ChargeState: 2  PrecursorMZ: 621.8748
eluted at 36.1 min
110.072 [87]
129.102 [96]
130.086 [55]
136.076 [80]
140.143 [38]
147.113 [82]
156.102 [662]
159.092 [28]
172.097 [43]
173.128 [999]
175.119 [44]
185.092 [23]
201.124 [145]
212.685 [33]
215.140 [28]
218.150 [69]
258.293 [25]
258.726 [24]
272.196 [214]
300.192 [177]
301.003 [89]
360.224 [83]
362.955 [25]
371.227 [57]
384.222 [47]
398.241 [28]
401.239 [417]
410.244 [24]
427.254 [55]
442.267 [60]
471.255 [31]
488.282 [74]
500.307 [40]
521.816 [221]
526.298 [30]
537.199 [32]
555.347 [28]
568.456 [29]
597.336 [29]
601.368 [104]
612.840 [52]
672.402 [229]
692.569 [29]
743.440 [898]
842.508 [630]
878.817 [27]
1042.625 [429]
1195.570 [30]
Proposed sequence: TVK(lac)VAAIQAAAK, probability 90%
Modifications: lactylation on K3 | Chemical formula: C55H99N15O17 | Theoretical neutral mass: 1241.7343 Da | Matched intensity: 76% | Cleavages seen: 9 of 11 | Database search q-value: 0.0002 | Precursor neutral mass: 1241.735 Da
Annotated peaks:
y1: 147.113
y2: 218.150
y4: 360.224
y5: 488.282
y6: 601.368
y7: 672.402
y8: 743.440
y9: 842.508
y10: 1042.625
y10++: 521.816
b2: 201.124
b3: 401.239
b4: 500.307
b8++: 442.267
y1-H2O: 129.102
y1-NH3: 130.086
y5-NH3: 471.255
a2: 173.128
internal VK(lac)-CO: 272.196
internal VK(lac): 300.192
internal K(lac)VA: 371.227
internal AAIQ: 384.222

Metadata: The sample analysed here came from Frankliniella sp. BIOUG14947-G11. Sample details: material: whole insect; extract: anti-lactyllysine immunoaffinity enrichment. Cleavage enzyme: trypsin. Fragmentation: HCD; instrument: Q Exactive HF.